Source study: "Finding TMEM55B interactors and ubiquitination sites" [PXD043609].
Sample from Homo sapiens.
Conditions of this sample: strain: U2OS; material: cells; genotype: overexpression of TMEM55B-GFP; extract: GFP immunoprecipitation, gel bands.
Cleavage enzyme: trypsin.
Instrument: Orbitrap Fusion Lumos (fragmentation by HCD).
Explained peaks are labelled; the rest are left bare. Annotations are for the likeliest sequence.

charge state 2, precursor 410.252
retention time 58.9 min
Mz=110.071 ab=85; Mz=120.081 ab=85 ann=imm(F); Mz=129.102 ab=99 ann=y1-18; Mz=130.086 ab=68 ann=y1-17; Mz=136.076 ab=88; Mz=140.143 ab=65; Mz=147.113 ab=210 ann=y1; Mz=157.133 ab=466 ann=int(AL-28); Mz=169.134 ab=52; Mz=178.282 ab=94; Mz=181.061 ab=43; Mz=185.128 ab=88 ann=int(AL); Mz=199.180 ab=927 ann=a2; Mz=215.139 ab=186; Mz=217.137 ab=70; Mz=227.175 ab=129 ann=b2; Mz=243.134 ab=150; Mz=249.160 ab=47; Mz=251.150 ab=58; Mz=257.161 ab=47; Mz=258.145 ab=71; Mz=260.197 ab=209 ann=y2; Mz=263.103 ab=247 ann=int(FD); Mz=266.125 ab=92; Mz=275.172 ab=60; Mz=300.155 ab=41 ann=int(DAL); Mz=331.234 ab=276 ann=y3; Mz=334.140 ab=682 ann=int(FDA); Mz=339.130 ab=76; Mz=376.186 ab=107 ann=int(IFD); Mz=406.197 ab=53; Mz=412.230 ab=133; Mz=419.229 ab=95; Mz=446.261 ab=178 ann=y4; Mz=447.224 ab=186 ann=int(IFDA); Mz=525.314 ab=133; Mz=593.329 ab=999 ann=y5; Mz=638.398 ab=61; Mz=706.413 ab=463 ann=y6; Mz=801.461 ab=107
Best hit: IIFDALK
P(correct): 99%
Competing matches: -
Chemical formula: C40H66N8O10 | Calculated monoisotopic mass: 818.4902 Da | Explained intensity: 75% | Bond coverage: 6 of 6 | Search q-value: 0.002 | Order not shown by the fragments: none